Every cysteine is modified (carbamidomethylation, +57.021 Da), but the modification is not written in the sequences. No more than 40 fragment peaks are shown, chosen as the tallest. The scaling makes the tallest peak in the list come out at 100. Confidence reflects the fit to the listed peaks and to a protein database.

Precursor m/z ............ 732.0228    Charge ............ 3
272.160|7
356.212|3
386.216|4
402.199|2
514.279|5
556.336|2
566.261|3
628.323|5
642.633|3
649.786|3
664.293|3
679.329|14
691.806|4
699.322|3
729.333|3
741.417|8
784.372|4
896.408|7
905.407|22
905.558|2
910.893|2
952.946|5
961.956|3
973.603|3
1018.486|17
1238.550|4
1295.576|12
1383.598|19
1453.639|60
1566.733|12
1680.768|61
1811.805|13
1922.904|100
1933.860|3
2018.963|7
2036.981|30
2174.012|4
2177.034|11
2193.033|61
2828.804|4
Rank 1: SAILENIASGSNFDKEEVDR (0.90)
PTMs: none
Elemental formula: C92H148N26O36
Monoisotopic mass: 2193.0550 Da
Mass error: -3.8 ppm
Bond coverage: 9 of 19
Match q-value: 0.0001
Protein: Calcineurin subunit B (PDIGIT_LOCUS9626, A0A9W4ULN4)
Protein positions: 6-25
Cleavage: one end was not made by the enzyme
Stretches of unproven order: S1-A2, S11-R20
Identified fragments: 1922.904 y17+, 1680.768 y15+, 1453.639 y13+, 905.407 y16++, 1018.486 y18++, 679.329 y18+++, 1295.576 y11+, 1566.733 y14+, 741.417 b7+, 896.408 y16-H2O++, 272.160 b3+, 2018.963 y18-NH3+, 514.279 b5+, 628.323 b6+, 952.946 y17-H2O++, 691.806 y12++, 1238.550 y10+, 356.212 internal ILE, 961.956 y17++

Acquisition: Species: Periconia digitata. Proteolysis was carried out with trypsin. MS used: timsTOF Pro.